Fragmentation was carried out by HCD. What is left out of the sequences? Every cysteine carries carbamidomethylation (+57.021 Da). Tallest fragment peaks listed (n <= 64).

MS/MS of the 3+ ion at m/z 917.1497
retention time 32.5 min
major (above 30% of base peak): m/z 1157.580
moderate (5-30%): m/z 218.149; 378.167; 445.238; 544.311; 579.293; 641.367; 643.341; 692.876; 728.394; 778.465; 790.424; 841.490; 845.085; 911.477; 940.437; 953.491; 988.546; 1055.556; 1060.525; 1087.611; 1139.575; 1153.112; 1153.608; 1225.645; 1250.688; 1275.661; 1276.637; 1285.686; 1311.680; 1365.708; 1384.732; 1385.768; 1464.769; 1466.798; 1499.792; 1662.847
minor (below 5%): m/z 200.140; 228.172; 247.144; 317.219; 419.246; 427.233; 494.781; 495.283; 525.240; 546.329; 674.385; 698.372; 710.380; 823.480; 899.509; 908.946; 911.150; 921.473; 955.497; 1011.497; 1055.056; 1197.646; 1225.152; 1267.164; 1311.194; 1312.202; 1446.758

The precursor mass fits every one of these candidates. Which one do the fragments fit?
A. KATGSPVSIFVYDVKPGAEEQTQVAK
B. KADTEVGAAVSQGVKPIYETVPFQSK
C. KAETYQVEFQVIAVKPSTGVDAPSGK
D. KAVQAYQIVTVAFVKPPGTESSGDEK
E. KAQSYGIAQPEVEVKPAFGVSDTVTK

Selected: A, KATGSPVSIFVYDVKPGAEEQTQVAK. Matched ions (b and y): 30 for A, 5 for B, 3 for C, 3 for D and 4 for E.

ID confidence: 0.99
Peak labels:
ion	m/z
y11	1157.58
b13	1365.71
b14	1464.77
y11^2	579.29
b22^2 M+1	1153.61
prec-NH3^3	911.48
b9	841.49
b10	988.55
b11	1087.61
y12^2	643.34
b22^2	1153.11
y13^2	692.88
y24^2	1275.66
y12	1285.69
b5	445.24
y23^2 M+1	1225.65
y2	218.15
y10	1060.53
b8	728.39
b11^2	544.31
y13	1384.73
y19^2 M+1	1055.56
internal VYD	378.17
b7	641.37
y11-H2O	1139.58
y14	1499.79
b12	1250.69
y15	1662.85
y3	317.22
y5	546.33
b9-H2O	823.48
b2	200.14
internal FVYD	525.24
prec-H2O^3	911.15
b5-H2O	427.23
internal VK	228.17
y23^2	1225.15
b10^2 M+1	495.28
y6	674.39
b10^2	494.78
b14-H2O	1446.76
b8-H2O	710.38
internal FV	247.14
y19^2	1055.06
y25^2	1311.19
y24-NH3^2	1267.16